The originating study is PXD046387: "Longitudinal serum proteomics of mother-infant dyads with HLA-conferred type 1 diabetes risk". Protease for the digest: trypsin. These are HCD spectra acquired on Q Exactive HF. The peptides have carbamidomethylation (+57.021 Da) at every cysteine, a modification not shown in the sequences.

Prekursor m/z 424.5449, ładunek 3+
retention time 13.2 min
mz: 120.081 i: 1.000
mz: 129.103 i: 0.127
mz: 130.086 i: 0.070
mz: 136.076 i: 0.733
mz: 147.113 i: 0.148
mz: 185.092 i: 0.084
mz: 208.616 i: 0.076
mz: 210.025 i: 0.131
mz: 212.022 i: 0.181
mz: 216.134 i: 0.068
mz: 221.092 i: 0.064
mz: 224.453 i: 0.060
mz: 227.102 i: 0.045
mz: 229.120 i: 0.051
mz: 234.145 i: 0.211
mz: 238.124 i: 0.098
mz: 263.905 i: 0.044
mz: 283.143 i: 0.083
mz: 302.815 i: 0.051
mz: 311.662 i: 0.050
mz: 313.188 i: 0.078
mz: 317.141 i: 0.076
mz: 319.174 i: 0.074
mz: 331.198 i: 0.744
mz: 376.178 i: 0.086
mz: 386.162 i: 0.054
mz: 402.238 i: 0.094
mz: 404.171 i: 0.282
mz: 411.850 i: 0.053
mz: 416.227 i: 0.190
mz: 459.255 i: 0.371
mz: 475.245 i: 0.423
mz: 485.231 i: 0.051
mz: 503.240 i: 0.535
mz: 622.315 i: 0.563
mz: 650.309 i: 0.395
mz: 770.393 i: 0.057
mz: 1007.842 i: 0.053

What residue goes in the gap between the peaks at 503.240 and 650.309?
A residue mass of 147.068, that of phenylalanine (F), matches the observed gap of 147.069.

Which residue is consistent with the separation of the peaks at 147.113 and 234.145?
It works out to 87.032, which fits serine (S) (residue mass 87.032).

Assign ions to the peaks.
- 147.11: y(1)+ +K
- 234.15: y(2)+ +S
- 331.20: y(3)+ +P
- 402.24: y(4)+ +A
- 459.26: y(5)+ +G
- 622.32: y(6)+ +Y
- 311.66: y(6)++
- 317.14: b(2)+ +RC
- 404.17: b(3)+ +S
- 503.24: b(4)+ +V
- 650.31: b(5)+ +F
- 129.10: y(1)-H2O+
- 130.09: y(1)-NH3+
- 216.13: y(2)-H2O+
- 313.19: y(3)-H2O+
- 386.16: b(3)-H2O+
- 485.23: b(4)-H2O+
- 376.18: a(3)+
- 475.25: a(4)+
- 185.09: int PS
- 221.09: int YG
- 120.08: Imm-F
- 136.08: Imm-Y

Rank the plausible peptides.
RCSVFYGAPSK (almost certain)

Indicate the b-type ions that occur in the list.
b2, b3, b4 and b5.

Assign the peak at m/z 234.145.
The annotation at m/z 234.145 is y(2)+, which stands for the last 2 residues (SK), charge 1+.